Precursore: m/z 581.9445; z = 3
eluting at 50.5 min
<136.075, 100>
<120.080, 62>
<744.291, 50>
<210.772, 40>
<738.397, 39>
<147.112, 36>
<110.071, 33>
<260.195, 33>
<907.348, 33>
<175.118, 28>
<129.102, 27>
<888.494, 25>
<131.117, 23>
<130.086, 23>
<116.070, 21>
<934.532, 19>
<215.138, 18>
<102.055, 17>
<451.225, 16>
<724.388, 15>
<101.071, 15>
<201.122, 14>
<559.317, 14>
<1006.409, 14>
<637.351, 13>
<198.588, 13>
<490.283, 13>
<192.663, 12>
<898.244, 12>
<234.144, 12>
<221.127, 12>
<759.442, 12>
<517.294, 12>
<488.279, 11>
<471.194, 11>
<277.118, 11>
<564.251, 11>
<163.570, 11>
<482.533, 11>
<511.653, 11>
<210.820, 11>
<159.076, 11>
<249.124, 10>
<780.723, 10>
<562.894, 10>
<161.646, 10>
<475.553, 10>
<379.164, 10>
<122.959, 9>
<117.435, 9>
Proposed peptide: HGFETGDYVTFTEIK, 0.99
PTMs: none | Chemical formula: C80H114N18O26 | Precursor mass error: -2.0 ppm | Intensity explained: 56% | Cleavages seen: 8 of 14 | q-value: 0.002 | Order not fixed by the main ion series: H1-E4, T5-D7, T12-E13
Fragment matches:
imm. E	102.06
imm. H	110.07
imm. F	120.08
y1-H2O	129.10
y1-NH3	130.09
imm. Y	136.08
y1	147.11
int TG	159.08
int VT	201.12
int TF-CO	221.13
int TF	249.12
y2	260.20
int FE	277.12
b4	471.19
y4	490.28
y5	637.35
y6	738.40
b7	744.29
b8	907.35
b9	1006.41

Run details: The sample was prepared from Actinia fragacea. The sample: extract: SDT buffer protein extract, trypsin digest. Proteolysis was carried out with trypsin. The mass spectrometer used for acquisition was Q Exactive HF.